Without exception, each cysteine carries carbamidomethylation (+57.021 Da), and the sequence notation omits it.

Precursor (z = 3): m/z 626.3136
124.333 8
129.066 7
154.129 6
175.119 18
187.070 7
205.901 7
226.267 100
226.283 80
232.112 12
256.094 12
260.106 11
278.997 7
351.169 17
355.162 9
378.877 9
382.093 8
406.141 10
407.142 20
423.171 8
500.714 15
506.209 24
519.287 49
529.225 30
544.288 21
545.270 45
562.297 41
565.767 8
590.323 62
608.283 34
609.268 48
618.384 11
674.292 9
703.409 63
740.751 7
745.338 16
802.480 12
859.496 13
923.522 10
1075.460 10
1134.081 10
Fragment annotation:
mz,ion
175.119,y1 +R
519.287,y5
590.323,y6 +A
703.409,y7 +L
802.480,y8 +V
859.496,y9 +G
260.106,b2 +CV
407.142,b3 +M(ox)
506.209,b4 +V
674.292,b6 +PA
745.338,b7 +A
1075.460,b11
232.112,a2
355.162,int(PAAD)
Best candidate: CVM(ox)VPAADGTGVLAGSSIR (secure, 99%)
PTMs: oxidation on M3
Elemental formula: C77H133N23O27S2
Monoisotopic mass: 1875.9183 Da
Bond coverage: 11 of 18
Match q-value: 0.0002
Neutral mass: 1875.919 Da
Order not fixed by the main ion series: C1-V2, P5-A6, D8-T10, G15-I18

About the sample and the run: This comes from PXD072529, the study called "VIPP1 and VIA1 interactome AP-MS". The study covers Synechocystis sp. PCC 6803 and Chlamydomonas reinhardtii. Digitonin lysis, anti-VIPP1 (Protein A Dynabeads) or anti-FLAG M2 immunoprecipitation, SDS-PAGE, in-gel reduction, alkylation and trypsin digestion; nano-LC C18 with Orbitrap Exploris 480 FAIMS DDA or Orbitrap Astral DIA. Experimental condition: extract: co-immunoprecipitation eluate, in-gel trypsin digest. The proteins underwent trypsin digestion. Note that fragmentation was by HCD.